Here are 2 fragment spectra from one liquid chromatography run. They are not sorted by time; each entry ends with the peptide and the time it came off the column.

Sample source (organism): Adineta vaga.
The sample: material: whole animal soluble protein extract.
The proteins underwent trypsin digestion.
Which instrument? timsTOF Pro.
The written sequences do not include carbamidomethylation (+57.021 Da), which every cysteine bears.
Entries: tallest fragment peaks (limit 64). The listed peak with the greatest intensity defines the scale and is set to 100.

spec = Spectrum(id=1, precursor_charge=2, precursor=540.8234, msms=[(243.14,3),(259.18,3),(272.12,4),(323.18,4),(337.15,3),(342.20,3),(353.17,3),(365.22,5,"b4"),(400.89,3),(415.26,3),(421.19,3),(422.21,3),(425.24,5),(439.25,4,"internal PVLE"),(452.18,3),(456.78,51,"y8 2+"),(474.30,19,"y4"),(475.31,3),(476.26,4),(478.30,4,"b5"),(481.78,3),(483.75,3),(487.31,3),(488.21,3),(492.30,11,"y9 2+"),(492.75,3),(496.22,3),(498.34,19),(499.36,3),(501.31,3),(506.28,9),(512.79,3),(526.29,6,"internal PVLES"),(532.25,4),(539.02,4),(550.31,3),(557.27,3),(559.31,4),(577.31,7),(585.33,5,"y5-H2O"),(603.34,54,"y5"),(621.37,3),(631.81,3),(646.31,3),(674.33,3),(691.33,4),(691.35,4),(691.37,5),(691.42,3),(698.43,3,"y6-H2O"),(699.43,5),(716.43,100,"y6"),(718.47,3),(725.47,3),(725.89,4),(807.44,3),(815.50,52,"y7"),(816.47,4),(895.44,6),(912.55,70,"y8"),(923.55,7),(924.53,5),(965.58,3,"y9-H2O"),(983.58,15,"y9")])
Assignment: PAPVLESIVR (near certain)
tR = 49.7 min

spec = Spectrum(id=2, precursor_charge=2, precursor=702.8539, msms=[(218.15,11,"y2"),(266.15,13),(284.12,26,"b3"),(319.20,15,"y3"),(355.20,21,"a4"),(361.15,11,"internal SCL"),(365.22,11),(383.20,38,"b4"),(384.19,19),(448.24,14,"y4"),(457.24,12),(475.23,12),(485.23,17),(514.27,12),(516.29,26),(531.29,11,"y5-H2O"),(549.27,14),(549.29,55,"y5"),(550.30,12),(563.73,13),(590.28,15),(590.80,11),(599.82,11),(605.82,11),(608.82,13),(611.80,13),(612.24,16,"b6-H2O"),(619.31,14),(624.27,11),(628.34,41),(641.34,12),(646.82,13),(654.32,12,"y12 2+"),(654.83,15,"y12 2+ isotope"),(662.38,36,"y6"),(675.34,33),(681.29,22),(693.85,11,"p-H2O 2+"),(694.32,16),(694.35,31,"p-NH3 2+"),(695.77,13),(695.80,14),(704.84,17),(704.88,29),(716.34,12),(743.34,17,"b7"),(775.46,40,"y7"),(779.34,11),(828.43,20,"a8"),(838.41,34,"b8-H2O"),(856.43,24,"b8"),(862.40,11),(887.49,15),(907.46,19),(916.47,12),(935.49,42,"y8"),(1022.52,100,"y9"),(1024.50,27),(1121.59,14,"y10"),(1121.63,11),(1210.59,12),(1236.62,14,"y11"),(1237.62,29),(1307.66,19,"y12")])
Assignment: PADVSCLLTETAK (near certain)
tR = 51.4 min